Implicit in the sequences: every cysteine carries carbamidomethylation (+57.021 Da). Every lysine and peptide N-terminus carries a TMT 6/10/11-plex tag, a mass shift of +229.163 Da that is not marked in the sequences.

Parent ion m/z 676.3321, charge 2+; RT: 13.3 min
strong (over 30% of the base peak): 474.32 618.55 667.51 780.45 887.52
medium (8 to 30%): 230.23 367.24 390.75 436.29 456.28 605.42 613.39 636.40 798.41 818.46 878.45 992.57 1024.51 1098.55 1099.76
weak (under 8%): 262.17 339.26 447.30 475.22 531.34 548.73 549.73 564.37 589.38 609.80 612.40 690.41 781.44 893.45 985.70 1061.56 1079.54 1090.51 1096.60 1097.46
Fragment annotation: 262.17 -> y2; 474.32 -> y4; 589.38 -> y5; 690.41 -> y6; 818.46 -> y7; 367.24 -> b1; 878.45 -> b5; 1090.51 -> b7; 456.28 -> y4-H2O; 887.52 -> y8-H3PO4; 436.29 -> b2-H3PO4; 564.37 -> b3-H3PO4; 780.45 -> b5-H3PO4; 390.75 -> b5-H3PO4++; 893.45 -> b6-H3PO4; 447.30 -> b6-H3PO4++; 992.57 -> b7-H3PO4; 1079.54 -> b8-H3PO4; 339.26 -> a1; 667.51 -> precursor-H2O++; 475.22 -> y4 isotope; 781.44 -> b5-H3PO4 isotope
Candidate: HS[Phospho]QTDLVSR
Match confidence: 99%
Other candidates: none in contention
Modifications: phosphorylation on S2; Elemental formula: C50[13C]4H92N16[15N]O21P; Calculated mass: 1350.6496 Da; Error: +0.0 ppm; Cleavages seen: 6 of 8; Protein's organism: Homo sapiens; Observed mass: 1350.650 Da; Order taken from the database: L6-V7, S8-R9

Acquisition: Sample species: Homo sapiens. Sample details: strain: ALL-5 primary acute lymphoblastic leukemia cells; material: cells (G1 phase, elutriated); health: acute lymphoblastic leukemia; medium: Iscove's Modified Dulbecco's Medium with supplements; extract: phosphopeptide enriched (TiO2 and Fe-NTA). Digestion enzyme: trypsin. MS used: Orbitrap Fusion Lumos. Fragments were measured at unit resolution, so match them within 0.5 m/z.